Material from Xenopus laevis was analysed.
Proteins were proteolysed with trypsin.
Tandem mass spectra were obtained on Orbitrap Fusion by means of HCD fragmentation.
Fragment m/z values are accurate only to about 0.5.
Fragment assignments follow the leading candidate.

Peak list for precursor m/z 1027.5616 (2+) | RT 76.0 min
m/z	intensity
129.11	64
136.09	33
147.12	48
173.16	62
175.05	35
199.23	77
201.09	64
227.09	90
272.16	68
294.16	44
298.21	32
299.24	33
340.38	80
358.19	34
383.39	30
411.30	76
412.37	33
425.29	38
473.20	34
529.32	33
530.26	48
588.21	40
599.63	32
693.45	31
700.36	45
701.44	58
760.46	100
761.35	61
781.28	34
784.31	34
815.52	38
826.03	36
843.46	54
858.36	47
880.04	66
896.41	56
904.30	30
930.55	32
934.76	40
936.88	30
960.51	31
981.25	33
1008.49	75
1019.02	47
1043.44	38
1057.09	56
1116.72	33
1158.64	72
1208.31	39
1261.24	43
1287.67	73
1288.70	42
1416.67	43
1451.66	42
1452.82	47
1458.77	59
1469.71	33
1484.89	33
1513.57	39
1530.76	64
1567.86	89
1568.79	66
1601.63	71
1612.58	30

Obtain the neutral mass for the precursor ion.
It is 2053.109 Da, since (m/z − 1.00728) × 2 gives that value.

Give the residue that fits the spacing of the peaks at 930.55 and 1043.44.
Difference 112.89, in line with leucine or isoleucine (L/I) (residue mass 113.08).

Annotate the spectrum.
175.05 is y1, 199.23 is a2, 227.09 is b2, 340.38 is b3, 530.26 is y4, 700.36 is y6, 815.52 is y7, 896.41 is b8, 930.55 is y8, 1043.44 is y9, 1158.64 is y10, 1287.67 is y11, 1288.70 is y11 M+1, 1416.67 is y12, 1530.76 is y13, 1601.63 is y14

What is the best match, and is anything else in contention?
{"LLLLANEEDLDDGLNLKR": "99%"}

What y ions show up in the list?
y1, y4, y6, y7, y8, y9, y10, y11, y12, y13 and y14.

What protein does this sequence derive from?
Translation initiation factor eIF2B subunit gamma (eif2b3.L, A0A8J1MVN3), residues 176 to 193.